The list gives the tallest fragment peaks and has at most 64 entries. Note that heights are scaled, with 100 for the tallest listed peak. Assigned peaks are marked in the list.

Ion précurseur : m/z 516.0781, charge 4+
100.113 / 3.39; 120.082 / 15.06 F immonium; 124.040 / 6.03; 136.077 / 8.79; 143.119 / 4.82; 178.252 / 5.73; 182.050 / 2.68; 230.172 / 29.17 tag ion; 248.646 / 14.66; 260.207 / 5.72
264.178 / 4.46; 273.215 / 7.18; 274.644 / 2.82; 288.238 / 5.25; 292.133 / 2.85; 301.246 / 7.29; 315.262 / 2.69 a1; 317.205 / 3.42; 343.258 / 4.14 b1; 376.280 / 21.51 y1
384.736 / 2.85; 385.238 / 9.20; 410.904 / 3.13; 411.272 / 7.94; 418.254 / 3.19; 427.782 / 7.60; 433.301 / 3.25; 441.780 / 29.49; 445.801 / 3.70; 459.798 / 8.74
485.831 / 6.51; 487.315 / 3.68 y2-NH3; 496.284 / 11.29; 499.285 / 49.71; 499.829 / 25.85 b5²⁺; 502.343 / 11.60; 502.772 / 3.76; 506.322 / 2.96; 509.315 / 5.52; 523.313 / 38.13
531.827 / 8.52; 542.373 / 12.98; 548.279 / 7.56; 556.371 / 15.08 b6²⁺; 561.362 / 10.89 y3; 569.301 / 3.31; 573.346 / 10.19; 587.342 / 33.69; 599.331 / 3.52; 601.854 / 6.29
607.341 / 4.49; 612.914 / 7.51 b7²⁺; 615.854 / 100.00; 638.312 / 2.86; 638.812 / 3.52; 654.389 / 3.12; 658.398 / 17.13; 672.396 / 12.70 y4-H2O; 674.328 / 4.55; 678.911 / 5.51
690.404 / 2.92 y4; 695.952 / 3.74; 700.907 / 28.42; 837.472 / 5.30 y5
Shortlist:
  (tmt)-LK(tmt)SPNLIFEGQK(tmt) 99%
Modified residues: a TMT 6/10/11-plex tag on the N-terminus, a TMT 6/10/11-plex tag on K2 and a TMT 6/10/11-plex tag on K12
Error: +11.2 ppm
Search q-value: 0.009
Order not fixed by the main ion series: K2-N5, G10-Q11

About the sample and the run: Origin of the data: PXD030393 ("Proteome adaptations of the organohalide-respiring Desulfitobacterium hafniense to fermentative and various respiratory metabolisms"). Sample organism: Desulfitobacterium hafniense DCB-2. Sample conditions: strain: DCB-2; material: cells; extract: OFF-Gel peptide fraction; fraction: 11. Digestion protease: trypsin. For these measurements the instrument was Orbitrap Fusion Lumos and fragmentation was done by HCD.